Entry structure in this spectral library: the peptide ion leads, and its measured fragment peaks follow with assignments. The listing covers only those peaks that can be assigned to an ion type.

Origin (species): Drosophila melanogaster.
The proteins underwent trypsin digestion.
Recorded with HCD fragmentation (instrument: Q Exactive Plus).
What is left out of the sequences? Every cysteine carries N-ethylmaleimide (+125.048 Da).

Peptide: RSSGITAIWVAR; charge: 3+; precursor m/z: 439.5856
145.10 49 internal TA-CO
157.13 67 internal AI-CO
158.09 57 y1-NH3
159.09 269 imm W
171.11 48 internal GI
173.09 52 internal TA
175.12 430 y1
185.13 40 internal AI
229.13 65 y2-NH3
246.16 133 y2
257.64 158 y4-NH3²⁺
266.16 84 y4²⁺
292.66 190 b6-H2O²⁺
301.67 57 b6²⁺
314.18 66 y5-NH3²⁺
322.70 45 y5²⁺
328.18 160 b7-H2O²⁺
345.22 456 y3
388.19 196 b4
473.28 113 a5
486.77 167 b9²⁺
501.28 263 b5
514.28 37 y4-NH3
531.30 999 y4
574.33 33 a6
584.32 245 b6-H2O
602.33 193 b6
644.39 295 y5
645.36 145 a7
673.36 559 b7
715.43 168 y6
758.45 106 a8
786.45 198 b8
816.47 48 y7
ID confidence: near certain, 99%